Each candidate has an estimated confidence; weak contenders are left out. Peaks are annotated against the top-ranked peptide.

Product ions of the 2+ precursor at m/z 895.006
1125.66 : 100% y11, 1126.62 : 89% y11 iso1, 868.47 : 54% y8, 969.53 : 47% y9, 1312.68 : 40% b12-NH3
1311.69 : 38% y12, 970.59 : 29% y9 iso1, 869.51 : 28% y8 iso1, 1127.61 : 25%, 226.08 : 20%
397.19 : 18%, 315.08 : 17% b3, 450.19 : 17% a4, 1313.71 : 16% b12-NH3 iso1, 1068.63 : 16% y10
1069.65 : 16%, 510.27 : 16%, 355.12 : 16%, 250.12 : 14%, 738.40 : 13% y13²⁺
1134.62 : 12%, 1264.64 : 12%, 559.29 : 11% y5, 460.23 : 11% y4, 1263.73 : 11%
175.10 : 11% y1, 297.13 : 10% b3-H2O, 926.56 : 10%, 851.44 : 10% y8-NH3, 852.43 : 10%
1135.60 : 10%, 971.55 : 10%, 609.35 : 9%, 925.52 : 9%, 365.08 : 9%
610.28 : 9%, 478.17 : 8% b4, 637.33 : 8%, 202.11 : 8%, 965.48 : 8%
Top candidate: LSNYWGVTPVIVALTR
Probability correct: 99%
PTMs: none; Chemical formula: C84H133N21O22; Monoisotopic mass: 1787.9934 Da; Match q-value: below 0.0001; Taxon: Trichodesmium erythraeum

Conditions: Species sampled: Trichodesmium erythraeum IMS101. The sample: strain: IMS101. Peptides were generated by digestion with trypsin. Measurements were performed with Orbitrap Fusion as the instrument. Fragment m/z values are accurate only to about 0.5.